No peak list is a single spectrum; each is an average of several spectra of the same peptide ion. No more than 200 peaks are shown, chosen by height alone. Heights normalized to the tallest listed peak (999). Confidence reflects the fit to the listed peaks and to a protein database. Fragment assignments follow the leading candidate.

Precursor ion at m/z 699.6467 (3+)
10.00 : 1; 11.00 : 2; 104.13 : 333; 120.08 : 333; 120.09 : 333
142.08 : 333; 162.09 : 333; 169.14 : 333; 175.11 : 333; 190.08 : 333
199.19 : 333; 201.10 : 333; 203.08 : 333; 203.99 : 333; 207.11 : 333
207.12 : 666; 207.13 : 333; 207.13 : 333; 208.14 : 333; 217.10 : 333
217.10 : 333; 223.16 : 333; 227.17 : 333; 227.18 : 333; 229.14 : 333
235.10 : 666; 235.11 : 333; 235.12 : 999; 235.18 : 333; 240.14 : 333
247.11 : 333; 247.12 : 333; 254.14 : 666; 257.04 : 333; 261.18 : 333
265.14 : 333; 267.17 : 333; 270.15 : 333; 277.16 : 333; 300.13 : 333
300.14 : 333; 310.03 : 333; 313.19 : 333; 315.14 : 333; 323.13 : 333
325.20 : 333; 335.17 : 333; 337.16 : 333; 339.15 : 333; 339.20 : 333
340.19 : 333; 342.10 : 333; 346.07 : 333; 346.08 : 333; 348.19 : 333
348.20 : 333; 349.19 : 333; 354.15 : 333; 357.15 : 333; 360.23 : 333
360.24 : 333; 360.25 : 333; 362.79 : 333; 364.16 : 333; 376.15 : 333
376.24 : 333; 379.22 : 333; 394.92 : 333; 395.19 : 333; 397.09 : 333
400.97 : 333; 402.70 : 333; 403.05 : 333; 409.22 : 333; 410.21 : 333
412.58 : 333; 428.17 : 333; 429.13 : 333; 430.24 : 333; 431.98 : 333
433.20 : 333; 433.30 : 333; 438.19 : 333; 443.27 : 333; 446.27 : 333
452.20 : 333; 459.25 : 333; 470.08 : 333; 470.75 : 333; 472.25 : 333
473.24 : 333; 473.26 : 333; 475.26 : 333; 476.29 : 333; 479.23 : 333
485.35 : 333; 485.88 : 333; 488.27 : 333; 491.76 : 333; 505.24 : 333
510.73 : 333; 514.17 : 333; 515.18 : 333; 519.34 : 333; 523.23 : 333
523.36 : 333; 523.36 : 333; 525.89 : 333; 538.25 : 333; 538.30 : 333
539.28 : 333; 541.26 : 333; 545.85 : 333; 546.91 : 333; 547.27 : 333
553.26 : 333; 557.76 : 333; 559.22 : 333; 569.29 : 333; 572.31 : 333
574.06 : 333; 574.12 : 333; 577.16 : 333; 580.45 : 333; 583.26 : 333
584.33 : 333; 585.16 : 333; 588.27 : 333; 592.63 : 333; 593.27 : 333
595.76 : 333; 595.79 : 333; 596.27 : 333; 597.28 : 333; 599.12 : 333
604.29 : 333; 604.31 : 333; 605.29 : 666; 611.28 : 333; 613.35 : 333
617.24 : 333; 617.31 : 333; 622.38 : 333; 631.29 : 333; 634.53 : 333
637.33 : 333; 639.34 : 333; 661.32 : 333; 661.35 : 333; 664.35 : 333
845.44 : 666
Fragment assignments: y1 175.11, y3 360.24, y4 475.26, y5 604.31, y8 845.44, y10++ 538.25, y11++ 595.76, b2 235.11, b3 348.19, b2-H2O 217.10, b4-H2O 443.27, b5-H2O 572.31, a2 207.12, immonium F 120.08
Match: SFLIESDDDDDAAVEDGKR
ID confidence: probable, 90%
Other candidates: none
Modified residues: none
Chemical formula: C86H133N23O38
Monoisotopic mass: 2095.9182 Da
Share of listed intensity explained: 10%
Cleavages seen: 9 of 18
Order not shown by the fragments: S1-F2, I4-D8, A12-V14, G17-K18

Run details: The sample was taken from Zea mays. Fragmentation mode: CID.